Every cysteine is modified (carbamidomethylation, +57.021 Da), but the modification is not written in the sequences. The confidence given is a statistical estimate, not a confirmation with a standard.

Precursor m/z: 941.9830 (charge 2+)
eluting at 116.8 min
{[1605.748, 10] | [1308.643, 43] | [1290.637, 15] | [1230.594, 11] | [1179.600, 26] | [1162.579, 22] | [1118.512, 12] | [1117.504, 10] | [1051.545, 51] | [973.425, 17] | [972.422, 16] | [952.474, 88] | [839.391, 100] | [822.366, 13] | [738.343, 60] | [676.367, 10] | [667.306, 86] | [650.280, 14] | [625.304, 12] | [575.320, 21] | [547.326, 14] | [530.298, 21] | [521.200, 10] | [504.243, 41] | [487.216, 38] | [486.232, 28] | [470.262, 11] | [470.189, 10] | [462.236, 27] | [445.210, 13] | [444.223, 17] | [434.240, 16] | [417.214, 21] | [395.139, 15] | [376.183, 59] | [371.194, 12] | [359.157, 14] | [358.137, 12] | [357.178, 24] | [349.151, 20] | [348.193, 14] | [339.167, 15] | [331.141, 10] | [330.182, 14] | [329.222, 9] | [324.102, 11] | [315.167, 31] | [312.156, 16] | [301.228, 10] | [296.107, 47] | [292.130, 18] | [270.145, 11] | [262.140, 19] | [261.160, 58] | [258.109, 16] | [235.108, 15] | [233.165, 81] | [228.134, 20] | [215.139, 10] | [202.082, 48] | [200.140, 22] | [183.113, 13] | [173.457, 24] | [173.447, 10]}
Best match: LFSNIEQVITAYQNDK (low); else IFSNIEQVITAYQNDK (low)
The sequence fits with Ile and with Leu.
Neutral mass: 1881.951 Da
Interpreted peaks for the leading candidate: 200.14 [int(NI-CO)], 202.08 [int(SN)], 215.14 [int(IT)], 228.13 [int(NI)], 233.17 [a2], 235.11 [int(FS)], 258.11 [int(EQ)], 261.16 [b2], 262.14 [y2], 292.13 [int(YQ)], 315.17 [int(SNI)], 330.18 [b3-H2O], 331.14 [int(FSN-H2O)], 339.17 [int(NIE-H2O)], 348.19 [b3], 349.15 [int(FSN)], 357.18 [int(NIE)], 358.14 [int(QND)], 359.16 [y3-NH3], 371.19 [int(IEQ)], 376.18 [y3], 434.24 [a4], 444.22 [b4-H2O], 445.21 [b4-NH3], 462.24 [b4], 470.26 [int(IEQV)], 486.23 [y4-H2O], 487.22 [y4-NH3], 504.24 [y4], 521.20 [int(YQND)], 547.33 [a5], 575.32 [b5], 650.28 [y5-NH3], 667.31 [y5], 738.34 [y6], 822.37 [y7-NH3], 839.39 [y7], 952.47 [y8], 1051.55 [y9], 1162.58 [y10-NH3], 1179.60 [y10], 1290.64 [y11-H2O], 1308.64 [y11]

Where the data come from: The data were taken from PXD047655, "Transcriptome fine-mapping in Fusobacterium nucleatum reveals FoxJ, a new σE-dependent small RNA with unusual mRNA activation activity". The sample derives from Fusobacterium nucleatum subsp. nucleatum ATCC 23726. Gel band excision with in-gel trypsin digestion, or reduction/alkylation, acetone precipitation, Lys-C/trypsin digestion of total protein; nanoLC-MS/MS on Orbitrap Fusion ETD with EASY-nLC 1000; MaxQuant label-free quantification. Sample details: strain: ATCC 23726; material: cells; genome: NZ_CP028109.1. enzyme=trypsin. Peptides were fragmented with HCD and the spectra were recorded on Orbitrap Fusion.